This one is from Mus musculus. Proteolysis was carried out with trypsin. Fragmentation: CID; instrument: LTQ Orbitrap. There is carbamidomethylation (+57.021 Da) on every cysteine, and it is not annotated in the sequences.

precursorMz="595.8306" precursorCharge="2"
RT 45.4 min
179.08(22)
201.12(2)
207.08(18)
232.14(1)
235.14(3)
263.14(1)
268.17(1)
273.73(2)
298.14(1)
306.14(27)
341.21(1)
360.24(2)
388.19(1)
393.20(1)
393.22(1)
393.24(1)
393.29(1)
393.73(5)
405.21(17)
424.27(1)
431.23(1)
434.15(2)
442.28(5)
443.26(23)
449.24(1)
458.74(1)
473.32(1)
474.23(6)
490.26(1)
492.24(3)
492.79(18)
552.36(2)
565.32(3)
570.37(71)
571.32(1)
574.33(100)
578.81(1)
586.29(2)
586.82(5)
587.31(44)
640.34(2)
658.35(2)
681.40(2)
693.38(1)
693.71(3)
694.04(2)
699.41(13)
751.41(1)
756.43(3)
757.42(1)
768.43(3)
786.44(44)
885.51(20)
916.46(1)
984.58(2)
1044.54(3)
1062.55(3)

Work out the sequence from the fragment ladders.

With m/z 595.8306 and charge 2+, the precursor has a neutral mass of 1189.647 Da.

Stepping through the y ions from the C-terminus, beginning from water plus a proton (19.018):
y ion 360.24: +341.22 = an unread stretch
y ion 473.32: +113.08 = L/I
y ion 570.37: +97.05 = P
y ion 699.41: +129.04 = E
y ion 786.44: +87.03 = S
y ion 885.51: +99.07 = V
y ion 984.58: +99.07 = V
MH+ - last y ion: 206.07 = Y with the terminal +43.01

The b series is read from the N-terminus and starts from a proton (1.007):
b1 207.08: +206.07 = Y with the terminal +43.01
b2 306.14: +99.06 = V
b3 405.21: +99.07 = V
b4 492.24: +87.03 = S
b ion 1044.54: +552.30 = an unread stretch
From the end of the b ladder to the whole peptide (MH+, less water): 128.10 = K

From b 1044.54, y 360.24 and the neutral mass: 213.12 = maybe G + R, or N + V; order not shown

That gives (carb)-YVVSEPL[gap 213.12]K; these steps do not settle the rest. L is written for L/I.

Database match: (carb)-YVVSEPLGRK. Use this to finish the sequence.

GR weighs 213.123, for the gap of 213.12.
The peptide's calculated mass is 1189.646 Da.

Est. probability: 90%
Assigned peaks:
- y3, 360.24
- y4, 473.32
- y5, 570.37
- y6, 699.41
- y7, 786.44
- y7++, 393.73
- y8, 885.51
- y8++, 443.26
- y9, 984.58
- y9++, 492.79
- b1, 207.08
- b2, 306.14
- b3, 405.21
- b4, 492.24
- b9, 1044.54
- y6-H2O, 681.40
- y6-H2O++, 341.21
- y7-H2O, 768.43
- b4-H2O, 474.23
- a1, 179.08
- p-H2O++, 586.82
- p-NH3++, 587.31
- internal PLG, 268.17
- internal PLGR, 424.27